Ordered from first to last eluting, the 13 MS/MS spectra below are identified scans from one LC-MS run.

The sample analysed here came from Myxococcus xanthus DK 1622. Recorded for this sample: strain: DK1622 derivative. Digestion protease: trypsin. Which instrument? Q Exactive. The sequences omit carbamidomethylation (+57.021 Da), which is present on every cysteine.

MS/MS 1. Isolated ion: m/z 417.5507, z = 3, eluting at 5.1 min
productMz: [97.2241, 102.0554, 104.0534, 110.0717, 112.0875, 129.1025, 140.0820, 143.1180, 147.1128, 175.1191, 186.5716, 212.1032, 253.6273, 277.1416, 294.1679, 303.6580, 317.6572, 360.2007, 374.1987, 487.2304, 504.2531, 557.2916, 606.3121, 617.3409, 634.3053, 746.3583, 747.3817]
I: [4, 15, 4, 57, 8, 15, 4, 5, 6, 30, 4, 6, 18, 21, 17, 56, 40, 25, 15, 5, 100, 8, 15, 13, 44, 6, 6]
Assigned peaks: {"E immonium": 102.06, "H immonium": 110.07, "R-NH3 immonium": 112.09, "y1": 175.12, "internal PN": 212.10, "b2-NH3": 277.14, "b2": 294.17, "b5^2": 317.66, "y3": 360.20, "b6^2": 374.20, "y5-NH3": 487.23, "y5": 504.25, "y10^2": 557.29, "a5": 606.31, "y6": 617.34, "b5": 634.31}
Top hit: HRPNELSGGQR
ID confidence: near certain
Modifications: none
Formula: C50H83N21O17
Matched intensity: 77%
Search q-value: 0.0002

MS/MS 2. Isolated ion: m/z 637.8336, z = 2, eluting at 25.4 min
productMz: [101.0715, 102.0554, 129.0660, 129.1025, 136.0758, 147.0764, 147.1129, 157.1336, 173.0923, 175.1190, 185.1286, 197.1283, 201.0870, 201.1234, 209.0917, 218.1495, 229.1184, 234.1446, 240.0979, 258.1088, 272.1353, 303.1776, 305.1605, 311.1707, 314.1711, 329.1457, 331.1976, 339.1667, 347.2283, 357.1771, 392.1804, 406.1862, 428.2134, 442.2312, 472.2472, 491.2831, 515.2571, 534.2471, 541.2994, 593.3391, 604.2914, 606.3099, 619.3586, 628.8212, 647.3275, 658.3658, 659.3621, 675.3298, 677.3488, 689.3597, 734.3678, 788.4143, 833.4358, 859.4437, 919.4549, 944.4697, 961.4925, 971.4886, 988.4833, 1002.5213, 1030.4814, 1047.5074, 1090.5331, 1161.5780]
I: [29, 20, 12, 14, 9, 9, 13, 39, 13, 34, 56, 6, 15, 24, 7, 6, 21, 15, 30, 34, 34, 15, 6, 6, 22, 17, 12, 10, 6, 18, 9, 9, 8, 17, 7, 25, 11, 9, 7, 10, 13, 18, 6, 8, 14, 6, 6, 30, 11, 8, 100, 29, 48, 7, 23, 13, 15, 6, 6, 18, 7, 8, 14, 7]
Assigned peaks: {"Q immonium": 101.07, "E immonium": 102.06, "internal GA": 129.07, "y1-H2O": 129.10, "y1": 147.11, "a2": 157.13, "internal AE-CO": 173.09, "b2": 185.13, "internal AE": 201.09, "internal SL": 201.12, "y2": 234.14, "internal EQ-H2O": 240.10, "internal EQ": 258.11, "b3": 314.17, "internal AEQ": 329.15, "internal EQV-H2O": 339.17, "y3": 347.23, "internal EQV": 357.18, "internal AEQV": 428.21, "b4": 442.23, "y10-H2O^2": 472.25, "y5": 491.28, "b5": 541.30, "y6": 606.31, "precursor-H2O^2": 628.82, "y7": 677.35, "y8": 734.37, "y9": 833.44, "y10-NH3": 944.47, "y10": 961.49, "y11": 1090.53, "y12": 1161.58}
Top hit: LAEQVGADGSLSK
ID confidence: near certain
Modifications: none
Formula: C53H91N15O21
Matched intensity: 63%
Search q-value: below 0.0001
Source protein: Response regulator (MXAN_5688, Q1D0J7)

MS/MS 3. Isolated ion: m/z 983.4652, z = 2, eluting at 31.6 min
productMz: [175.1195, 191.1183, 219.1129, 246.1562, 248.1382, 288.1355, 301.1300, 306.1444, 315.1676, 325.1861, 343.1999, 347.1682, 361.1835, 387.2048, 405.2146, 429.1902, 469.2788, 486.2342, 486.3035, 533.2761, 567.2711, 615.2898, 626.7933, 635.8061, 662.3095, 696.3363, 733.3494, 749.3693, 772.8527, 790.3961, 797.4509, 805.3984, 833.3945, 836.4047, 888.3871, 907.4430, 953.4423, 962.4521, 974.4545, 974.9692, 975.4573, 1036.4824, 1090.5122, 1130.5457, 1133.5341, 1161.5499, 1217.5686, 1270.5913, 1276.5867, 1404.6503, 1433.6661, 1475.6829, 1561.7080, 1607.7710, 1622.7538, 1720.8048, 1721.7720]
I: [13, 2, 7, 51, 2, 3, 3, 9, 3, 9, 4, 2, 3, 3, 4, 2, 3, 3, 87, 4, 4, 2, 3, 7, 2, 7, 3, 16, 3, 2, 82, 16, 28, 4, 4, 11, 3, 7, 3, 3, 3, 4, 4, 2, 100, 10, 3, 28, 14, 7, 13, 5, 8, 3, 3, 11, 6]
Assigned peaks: {"y1": 175.12, "a2": 191.12, "b2": 219.11, "y2": 246.16, "b3-H2O": 288.14, "internal YH": 301.13, "b3": 306.14, "internal SVQ": 315.17, "y3": 361.18, "b4-H2O": 387.20, "b4": 405.21, "internal QYH": 429.19, "b5": 533.28, "y11^2": 567.27, "y12-H2O^2": 626.79, "y12^2": 635.81, "b6": 696.34, "y7": 749.37, "y14-NH3^2": 772.85, "a7": 805.40, "b7": 833.39, "y8": 836.40, "y9": 907.44, "precursor-H2O^2": 974.45, "y10": 1036.48, "y11": 1133.53, "b11": 1217.57, "y12": 1270.59, "y13": 1433.67, "y14": 1561.71}
Top hit: AFSVQYHPEASPGPHDAR
ID confidence: near certain
Modifications: none
Formula: C87H124N26O27
Matched intensity: 56%
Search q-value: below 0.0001
Source protein: Carbamoyl phosphate synthase small chain (carA, Q1D6L7)

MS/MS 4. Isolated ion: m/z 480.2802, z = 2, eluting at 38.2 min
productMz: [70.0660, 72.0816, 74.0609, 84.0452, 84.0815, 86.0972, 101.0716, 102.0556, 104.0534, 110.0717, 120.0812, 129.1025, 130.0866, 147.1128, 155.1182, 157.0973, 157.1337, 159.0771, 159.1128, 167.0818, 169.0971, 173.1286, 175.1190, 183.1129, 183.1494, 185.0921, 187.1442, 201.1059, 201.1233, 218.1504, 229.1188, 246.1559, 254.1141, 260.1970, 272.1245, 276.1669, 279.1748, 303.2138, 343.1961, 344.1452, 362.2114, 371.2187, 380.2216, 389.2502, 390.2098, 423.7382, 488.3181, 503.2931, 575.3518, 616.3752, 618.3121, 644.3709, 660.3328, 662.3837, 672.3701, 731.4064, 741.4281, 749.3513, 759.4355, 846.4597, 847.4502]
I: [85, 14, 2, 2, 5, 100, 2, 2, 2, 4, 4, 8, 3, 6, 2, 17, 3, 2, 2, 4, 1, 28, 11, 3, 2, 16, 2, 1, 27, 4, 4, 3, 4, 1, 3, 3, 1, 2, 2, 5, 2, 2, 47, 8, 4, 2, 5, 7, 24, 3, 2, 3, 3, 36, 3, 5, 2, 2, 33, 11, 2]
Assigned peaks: {"P immonium": 70.07, "V immonium": 72.08, "T immonium": 74.06, "L/I immonium": 86.10, "internal SP-CO": 157.10, "internal SP-H2O": 167.08, "a2": 173.13, "y1": 175.12, "b2-H2O": 183.11, "internal SP": 185.09, "b2": 201.12, "internal SPS-H2O": 254.11, "internal SPS": 272.12, "y2": 276.17, "y5-H2O^2": 279.17, "y7-H2O^2": 371.22, "y7^2": 380.22, "y3": 389.25, "y8^2": 423.74, "y4": 488.32, "y5": 575.35, "y6-H2O": 644.37, "y6": 662.38, "y7-H2O": 741.43, "y7": 759.44, "y8": 846.46}
Top hit: ISPSSVLTR
ID confidence: near certain
Modifications: none
Formula: C41H74N12O14
Matched intensity: 82%
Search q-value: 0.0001
Source protein: Pyridine nucleotide-disulphide oxidoreductase (MXAN_3962, Q1D5D1)

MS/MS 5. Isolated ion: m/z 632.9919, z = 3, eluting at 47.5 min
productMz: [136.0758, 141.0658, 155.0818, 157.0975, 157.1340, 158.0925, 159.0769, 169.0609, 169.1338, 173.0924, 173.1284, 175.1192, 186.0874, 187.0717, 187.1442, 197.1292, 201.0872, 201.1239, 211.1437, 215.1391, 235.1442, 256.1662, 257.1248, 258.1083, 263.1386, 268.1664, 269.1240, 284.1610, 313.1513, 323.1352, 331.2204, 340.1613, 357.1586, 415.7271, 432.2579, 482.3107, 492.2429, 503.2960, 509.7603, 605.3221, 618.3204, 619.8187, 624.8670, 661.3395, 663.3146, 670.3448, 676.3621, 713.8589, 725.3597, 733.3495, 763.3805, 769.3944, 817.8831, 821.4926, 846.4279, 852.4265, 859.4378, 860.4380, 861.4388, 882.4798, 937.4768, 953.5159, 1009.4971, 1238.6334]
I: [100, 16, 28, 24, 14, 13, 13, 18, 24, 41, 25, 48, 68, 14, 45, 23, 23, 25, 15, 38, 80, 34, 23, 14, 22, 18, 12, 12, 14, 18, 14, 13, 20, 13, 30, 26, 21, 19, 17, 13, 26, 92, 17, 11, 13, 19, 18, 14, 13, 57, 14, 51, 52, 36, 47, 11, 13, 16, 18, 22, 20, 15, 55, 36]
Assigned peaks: {"a2": 158.09, "b2-NH3": 169.06, "y1": 175.12, "b2": 186.09, "b3": 257.12, "b4-H2O": 340.16, "internal PGMA": 357.16, "y5": 503.30, "y12^2": 619.82, "y13-H2O^2": 661.34, "y13^2": 670.34, "y14^2": 713.86, "y7": 769.39, "y8": 882.48, "y9": 953.52, "y12": 1238.63}
Top hit: ANATLSTPGMAIHEVGTAR
ID confidence: near certain
Modifications: none
Formula: C79H133N25O27S
Matched intensity: 28%
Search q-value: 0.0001
Source protein: Oxidoreductase (MXAN_0138, Q1DG02)

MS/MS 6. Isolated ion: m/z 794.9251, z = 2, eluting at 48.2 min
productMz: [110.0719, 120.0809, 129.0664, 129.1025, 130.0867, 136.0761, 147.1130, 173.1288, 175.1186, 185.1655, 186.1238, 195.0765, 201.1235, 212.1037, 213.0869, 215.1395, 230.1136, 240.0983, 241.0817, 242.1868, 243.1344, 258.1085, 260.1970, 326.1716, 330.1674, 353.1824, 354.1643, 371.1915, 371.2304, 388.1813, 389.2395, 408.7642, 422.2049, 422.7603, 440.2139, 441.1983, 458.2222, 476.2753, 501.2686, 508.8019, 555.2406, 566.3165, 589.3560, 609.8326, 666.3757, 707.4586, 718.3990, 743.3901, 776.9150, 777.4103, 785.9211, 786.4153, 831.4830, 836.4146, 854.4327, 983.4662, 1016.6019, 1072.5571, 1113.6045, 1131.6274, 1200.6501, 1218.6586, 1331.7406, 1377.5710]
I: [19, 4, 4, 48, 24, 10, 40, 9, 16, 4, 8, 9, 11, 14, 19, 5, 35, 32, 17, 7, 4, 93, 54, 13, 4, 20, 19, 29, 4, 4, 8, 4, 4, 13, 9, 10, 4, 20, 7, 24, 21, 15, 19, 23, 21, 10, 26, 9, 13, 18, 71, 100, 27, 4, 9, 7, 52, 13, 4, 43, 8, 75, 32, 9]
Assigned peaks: {"y1-H2O": 129.10, "y1-NH3": 130.09, "y1": 147.11, "internal IS-CO": 173.13, "internal GK": 186.12, "internal IS": 201.12, "internal EI-CO": 215.14, "a2": 230.11, "b2-H2O": 240.10, "b2-NH3": 241.08, "y2-H2O": 242.19, "internal EI": 243.13, "b2": 258.11, "y2": 260.20, "internal EIS": 330.17, "b3-H2O": 353.18, "b3-NH3": 354.16, "b3": 371.19, "y3-H2O": 371.23, "internal SDGK": 388.18, "y3": 389.24, "b4-H2O": 440.21, "b4-NH3": 441.20, "b4": 458.22, "y4": 476.28, "y9^2": 508.80, "b5-H2O": 555.24, "y10^2": 566.32, "y5": 589.36, "y11^2": 609.83, "y12^2": 666.38, "y6": 718.40, "precursor-H2O^2": 785.92, "precursor-NH3^2": 786.42, "y7": 831.48, "b8-NH3": 854.43, "b9-NH3": 983.47, "y9": 1016.60, "y10": 1131.63, "y11-H2O": 1200.65, "y11": 1218.66, "y12": 1331.74}
Top hit: QEISDGKIELSELK
ID confidence: near certain
Modifications: none
Formula: C68H117N17O26
Matched intensity: 83%
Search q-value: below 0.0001
Source protein: Chemotaxis protein MotB (MXAN_0855, Q1DE07)

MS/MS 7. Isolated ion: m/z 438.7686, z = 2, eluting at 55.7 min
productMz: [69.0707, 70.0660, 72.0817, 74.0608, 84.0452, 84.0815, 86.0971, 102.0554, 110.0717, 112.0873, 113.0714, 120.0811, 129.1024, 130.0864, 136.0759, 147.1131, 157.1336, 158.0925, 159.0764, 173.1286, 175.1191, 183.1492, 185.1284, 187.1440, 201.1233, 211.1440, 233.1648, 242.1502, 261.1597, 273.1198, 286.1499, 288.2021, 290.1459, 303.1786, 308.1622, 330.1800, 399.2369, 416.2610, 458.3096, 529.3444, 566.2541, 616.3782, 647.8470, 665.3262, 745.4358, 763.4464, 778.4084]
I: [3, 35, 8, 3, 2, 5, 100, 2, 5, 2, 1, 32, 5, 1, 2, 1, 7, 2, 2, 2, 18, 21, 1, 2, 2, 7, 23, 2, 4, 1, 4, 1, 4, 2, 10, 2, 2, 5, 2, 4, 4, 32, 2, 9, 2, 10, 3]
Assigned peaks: {"Q-NH3 immonium": 84.05, "L/I immonium": 86.10, "R-NH3 immonium": 112.09, "F immonium": 120.08, "y1-NH3": 158.09, "internal SL-CO": 173.13, "y1": 175.12, "internal SL": 201.12, "a2": 233.16, "internal IQ": 242.15, "b2": 261.16, "y2-NH3": 286.15, "y2": 303.18, "b3-H2O": 330.18, "y3-NH3": 399.24, "y3": 416.26, "y4": 529.34, "y5": 616.38, "y6-H2O": 745.44, "y6": 763.45}
Top hit: IFSLIQR
ID confidence: near certain
Modifications: none
Formula: C41H69N11O10
Matched intensity: 63%
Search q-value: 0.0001
Source protein: Sigma-54 dependent DNA-binding reponse regulator CrdA (crdA, Q1D217)

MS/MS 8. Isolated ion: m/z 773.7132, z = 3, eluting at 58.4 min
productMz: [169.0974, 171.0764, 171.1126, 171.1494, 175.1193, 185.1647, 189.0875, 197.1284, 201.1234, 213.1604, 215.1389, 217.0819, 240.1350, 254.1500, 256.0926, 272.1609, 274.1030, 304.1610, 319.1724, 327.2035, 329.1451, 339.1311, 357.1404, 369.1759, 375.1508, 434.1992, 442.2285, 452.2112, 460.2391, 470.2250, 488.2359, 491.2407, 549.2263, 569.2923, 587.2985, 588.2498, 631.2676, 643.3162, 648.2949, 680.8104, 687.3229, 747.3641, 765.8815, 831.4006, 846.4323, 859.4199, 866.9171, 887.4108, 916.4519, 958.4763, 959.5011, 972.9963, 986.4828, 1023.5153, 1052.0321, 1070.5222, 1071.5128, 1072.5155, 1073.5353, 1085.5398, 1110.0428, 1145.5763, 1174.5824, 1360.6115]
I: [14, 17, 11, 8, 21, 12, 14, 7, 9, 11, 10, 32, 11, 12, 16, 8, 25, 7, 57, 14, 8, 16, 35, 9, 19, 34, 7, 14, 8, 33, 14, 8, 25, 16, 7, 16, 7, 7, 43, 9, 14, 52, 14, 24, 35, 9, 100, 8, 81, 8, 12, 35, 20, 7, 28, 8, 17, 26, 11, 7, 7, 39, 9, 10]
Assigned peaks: {"internal VA": 171.11, "y1": 175.12, "internal LV-CO": 185.16, "a2": 189.09, "internal TL-H2O": 197.13, "internal LV": 213.16, "internal TL": 215.14, "b2": 217.08, "internal GTL-H2O": 254.15, "b3-H2O": 256.09, "internal GTL": 272.16, "b3": 274.10, "y3": 319.17, "b4-H2O": 357.14, "b4": 375.15, "y4": 434.20, "a5": 460.24, "b5-H2O": 470.23, "b5": 488.24, "y5": 549.23, "b6-H2O": 569.29, "b6": 587.30, "y6-NH3": 631.27, "y6": 648.29, "y7": 747.36, "y8": 846.43, "b21^2": 1072.52, "y11": 1145.58}
Top hit: TDGTLVAMNRNGEIVVVDDSGR picked at isotope +1
ID confidence: very likely
Modifications: none
Formula: C94H160N30O36S
Matched intensity: 51%

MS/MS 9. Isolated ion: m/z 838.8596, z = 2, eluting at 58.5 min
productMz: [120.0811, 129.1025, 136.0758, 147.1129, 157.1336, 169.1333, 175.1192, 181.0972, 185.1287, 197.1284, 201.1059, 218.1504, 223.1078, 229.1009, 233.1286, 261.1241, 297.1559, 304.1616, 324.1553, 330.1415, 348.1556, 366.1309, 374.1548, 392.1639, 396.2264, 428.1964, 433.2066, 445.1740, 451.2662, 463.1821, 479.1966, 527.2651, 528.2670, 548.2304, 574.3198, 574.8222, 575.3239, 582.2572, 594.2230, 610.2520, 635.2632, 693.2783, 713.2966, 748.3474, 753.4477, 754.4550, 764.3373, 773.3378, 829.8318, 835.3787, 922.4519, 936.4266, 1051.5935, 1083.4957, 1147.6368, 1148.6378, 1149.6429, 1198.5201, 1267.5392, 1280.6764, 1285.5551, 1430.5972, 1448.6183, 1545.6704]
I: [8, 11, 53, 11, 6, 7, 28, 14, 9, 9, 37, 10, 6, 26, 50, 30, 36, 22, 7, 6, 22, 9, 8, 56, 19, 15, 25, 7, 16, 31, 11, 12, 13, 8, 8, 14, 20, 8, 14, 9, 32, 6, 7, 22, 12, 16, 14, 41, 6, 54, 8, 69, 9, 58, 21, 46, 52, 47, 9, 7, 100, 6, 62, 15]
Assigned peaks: {"F immonium": 120.08, "Y immonium": 136.08, "y1": 175.12, "a2": 201.11, "b2": 229.10, "internal PY-CO": 233.13, "internal PY": 261.12, "y2": 304.16, "internal PYS": 348.16, "internal YSD": 366.13, "b3-H2O": 374.15, "b3": 392.16, "y3": 433.21, "internal PYSD": 463.18, "b4": 479.20, "y4": 548.23, "b5": 594.22, "internal PYSDF": 610.25, "y5": 635.26, "y6": 748.35, "y13-H2O^2": 764.34, "y13^2": 773.34, "y7": 835.38, "y8": 936.43, "y9": 1083.50, "y10": 1198.52, "y11-H2O": 1267.54, "y11": 1285.56, "y12-H2O": 1430.60, "y12": 1448.62, "y13": 1545.67}
Top hit: MPYSDFTSLSDEER
ID confidence: near certain
Modifications: none
Formula: C71H105N17O28S
Matched intensity: 68%
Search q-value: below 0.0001
Source protein: Methyltransferase type 11 domain-containing protein (MXAN_4369, Q1D481)
Probable second peptide in the scan: VPAQMPPEAPPELVAK, 2+, precursor 837.45. Ions: y1 147.11, b2 197.13, y2 218.15, b4 396.23, b5 527.27, y7 753.45, y11 1147.64

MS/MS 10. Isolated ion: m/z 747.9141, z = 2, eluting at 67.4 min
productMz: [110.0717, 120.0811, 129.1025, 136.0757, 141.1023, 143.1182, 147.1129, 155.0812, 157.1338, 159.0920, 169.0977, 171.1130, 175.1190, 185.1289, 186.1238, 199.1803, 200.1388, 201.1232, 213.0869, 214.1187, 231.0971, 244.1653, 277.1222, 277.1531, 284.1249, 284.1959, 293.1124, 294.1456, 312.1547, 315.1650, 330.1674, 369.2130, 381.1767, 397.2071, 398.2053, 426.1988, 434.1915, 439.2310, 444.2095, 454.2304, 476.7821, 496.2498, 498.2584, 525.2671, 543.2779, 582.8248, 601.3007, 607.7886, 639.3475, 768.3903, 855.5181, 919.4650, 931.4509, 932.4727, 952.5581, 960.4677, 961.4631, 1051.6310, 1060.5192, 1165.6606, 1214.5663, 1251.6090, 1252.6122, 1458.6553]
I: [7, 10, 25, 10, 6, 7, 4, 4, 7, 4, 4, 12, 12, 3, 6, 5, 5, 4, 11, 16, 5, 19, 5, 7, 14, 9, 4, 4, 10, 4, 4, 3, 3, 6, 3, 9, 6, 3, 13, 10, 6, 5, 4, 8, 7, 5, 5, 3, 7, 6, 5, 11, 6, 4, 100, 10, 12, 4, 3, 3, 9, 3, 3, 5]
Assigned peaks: {"y1": 175.12, "b2-H2O": 213.09, "b2": 231.10, "b3-H2O": 312.15, "internal TVN": 315.17, "b3": 330.17, "internal PLGT": 369.21, "b4-H2O": 426.20, "b4": 444.21, "y10^2": 476.78, "b5-H2O": 525.27, "b5": 543.28, "y10": 952.56, "y11": 1051.63, "y12": 1165.66}
Top hit: ETVNVPGPLGTIAAR
ID confidence: very likely
Modifications: none
Formula: C65H111N19O21
Matched intensity: 37%
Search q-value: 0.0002
Source protein: WD domain G-beta repeat protein (MXAN_0752, Q1DEA5)

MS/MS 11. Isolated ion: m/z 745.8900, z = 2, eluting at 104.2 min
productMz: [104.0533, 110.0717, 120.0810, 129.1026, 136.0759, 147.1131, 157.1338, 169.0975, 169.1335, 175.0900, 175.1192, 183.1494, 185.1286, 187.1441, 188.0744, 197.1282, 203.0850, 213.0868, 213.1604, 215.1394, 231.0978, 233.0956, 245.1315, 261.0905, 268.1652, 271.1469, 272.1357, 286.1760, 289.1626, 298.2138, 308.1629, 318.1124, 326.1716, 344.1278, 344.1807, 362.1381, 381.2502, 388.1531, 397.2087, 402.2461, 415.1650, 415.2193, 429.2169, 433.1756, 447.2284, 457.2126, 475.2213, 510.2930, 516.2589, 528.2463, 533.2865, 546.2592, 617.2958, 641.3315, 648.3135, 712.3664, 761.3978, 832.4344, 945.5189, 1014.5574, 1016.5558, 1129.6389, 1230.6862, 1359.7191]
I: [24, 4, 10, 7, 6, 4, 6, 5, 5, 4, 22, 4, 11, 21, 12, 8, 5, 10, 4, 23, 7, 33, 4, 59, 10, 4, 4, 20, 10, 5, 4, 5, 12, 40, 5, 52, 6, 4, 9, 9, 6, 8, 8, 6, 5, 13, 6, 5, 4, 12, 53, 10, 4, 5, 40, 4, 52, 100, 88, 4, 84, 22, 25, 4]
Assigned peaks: {"M immonium": 104.05, "internal LA-CO": 157.13, "y1": 175.12, "internal LA": 185.13, "internal TL-CO": 187.14, "internal TL-H2O": 197.13, "internal ET-H2O": 213.09, "internal TL": 215.14, "internal ET": 231.10, "a2": 233.10, "internal ML": 245.13, "b2": 261.09, "internal TLA-H2O": 268.17, "y2-NH3": 272.14, "internal TLA": 286.18, "y2": 289.16, "internal LAL": 298.21, "internal ETL-H2O": 326.17, "b3-H2O": 344.13, "internal ETL": 344.18, "b3": 362.14, "y3": 402.25, "internal ETLA": 415.22, "a4": 447.23, "b4-H2O": 457.21, "b4": 475.22, "y4-NH3": 516.26, "b5-H2O": 528.25, "y4": 533.29, "b5": 546.26, "b6-H2O": 641.33, "y5": 648.31, "b7-H2O": 712.37, "y6": 761.40, "y7": 832.43, "y8": 945.52, "y9": 1016.56, "y10": 1129.64, "y11": 1230.69, "y12": 1359.72}
Top hit: METLALALDMLNR
ID confidence: near certain
Modifications: none
Formula: C63H111N17O20S2
Matched intensity: 87%
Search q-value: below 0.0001
Source protein: Histidine ammonia-lyase (hutH, Q1D6R1)

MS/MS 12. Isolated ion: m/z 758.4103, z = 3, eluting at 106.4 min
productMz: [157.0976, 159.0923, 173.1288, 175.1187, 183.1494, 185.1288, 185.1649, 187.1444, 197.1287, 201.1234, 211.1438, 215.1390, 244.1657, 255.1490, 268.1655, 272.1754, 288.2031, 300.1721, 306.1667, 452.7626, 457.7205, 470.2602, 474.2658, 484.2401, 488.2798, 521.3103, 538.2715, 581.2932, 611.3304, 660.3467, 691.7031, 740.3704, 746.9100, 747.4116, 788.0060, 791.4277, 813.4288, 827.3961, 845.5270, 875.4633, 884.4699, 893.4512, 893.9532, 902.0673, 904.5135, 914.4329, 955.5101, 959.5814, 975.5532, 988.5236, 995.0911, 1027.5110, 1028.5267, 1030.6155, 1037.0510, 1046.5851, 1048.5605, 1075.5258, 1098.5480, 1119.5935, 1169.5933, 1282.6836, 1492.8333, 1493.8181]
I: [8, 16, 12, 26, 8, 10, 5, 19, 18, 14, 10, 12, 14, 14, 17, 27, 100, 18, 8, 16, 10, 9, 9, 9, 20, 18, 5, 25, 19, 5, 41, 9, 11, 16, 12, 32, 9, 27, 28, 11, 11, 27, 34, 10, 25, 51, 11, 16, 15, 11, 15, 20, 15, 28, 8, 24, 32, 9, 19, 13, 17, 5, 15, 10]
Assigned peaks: {"a2": 173.13, "y1": 175.12, "b2": 201.12, "y2": 288.20, "y5^2": 306.17, "y8^2": 457.72, "y4": 474.27, "internal PGSLE": 484.24, "internal PPGSLE": 581.29, "y5": 611.33, "y20^3": 691.70, "y6": 740.37, "y14^2": 746.91, "y14^2 iso1": 747.41, "y7": 827.40, "y8": 914.43, "y19^2": 988.52, "y9": 1027.51, "y20-NH3^2": 1028.53, "y20^2": 1037.05, "y10": 1098.55, "y11": 1169.59, "y12": 1282.68}
Top hit: LSPPGSLEPLLAALSSEHADLR
ID confidence: near certain
Modifications: none
Formula: C100H165N27O33
Matched intensity: 42%
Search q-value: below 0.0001
Source protein: WD domain G-beta repeat/PBS lyase HEAT-like repeat protein (MXAN_0142, Q1DFZ8)

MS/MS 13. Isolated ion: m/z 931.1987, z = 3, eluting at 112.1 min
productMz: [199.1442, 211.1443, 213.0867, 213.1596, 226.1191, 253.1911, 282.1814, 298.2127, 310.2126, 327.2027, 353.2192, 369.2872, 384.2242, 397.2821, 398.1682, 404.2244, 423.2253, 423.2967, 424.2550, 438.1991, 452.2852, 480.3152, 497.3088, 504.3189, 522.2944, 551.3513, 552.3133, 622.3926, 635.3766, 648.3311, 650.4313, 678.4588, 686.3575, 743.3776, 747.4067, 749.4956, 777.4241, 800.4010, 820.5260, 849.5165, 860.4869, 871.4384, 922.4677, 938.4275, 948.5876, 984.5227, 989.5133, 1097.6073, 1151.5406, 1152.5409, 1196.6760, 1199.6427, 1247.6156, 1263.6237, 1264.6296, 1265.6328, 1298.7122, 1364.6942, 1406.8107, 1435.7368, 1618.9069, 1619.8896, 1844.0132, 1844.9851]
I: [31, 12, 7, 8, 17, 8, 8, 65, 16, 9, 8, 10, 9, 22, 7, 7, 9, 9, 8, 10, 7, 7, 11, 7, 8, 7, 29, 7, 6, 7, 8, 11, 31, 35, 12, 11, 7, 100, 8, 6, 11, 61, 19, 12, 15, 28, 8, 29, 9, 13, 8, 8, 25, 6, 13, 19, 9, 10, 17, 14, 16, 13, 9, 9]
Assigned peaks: {"b2": 199.14, "internal PL": 211.14, "internal PD": 213.09, "internal LV": 213.16, "internal QP": 226.12, "internal PAL": 282.18, "b3": 298.21, "internal PLV": 310.21, "internal ALAA": 327.20, "internal PALA": 353.22, "a4": 369.29, "internal LAAQ": 384.22, "b4": 397.28, "y4": 404.22, "internal PDPL": 423.23, "internal PLVL": 423.30, "internal PALAA": 424.26, "internal PQPD": 438.20, "internal PDPLV": 522.29, "internal PALAAQ": 552.31, "internal PDPLVL": 635.38, "internal PQPDPL": 648.33, "b7": 678.46, "y7": 686.36, "y8": 743.38, "b8": 749.50, "y9": 800.40, "b9": 820.53, "y10": 871.44, "b10": 948.59, "y11": 984.52, "y12": 1097.61, "y13": 1196.68, "y15": 1406.81, "y19": 1844.01}
Top hit: VVVVPALAAQPQPDPLVLLAGGPGQAASR
ID confidence: near certain
Modifications: none
Formula: C126H211N35O36
Matched intensity: 69%
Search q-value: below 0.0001
Source protein: Hydrolase, alpha/beta fold family (MXAN_6828, Q1CXC8)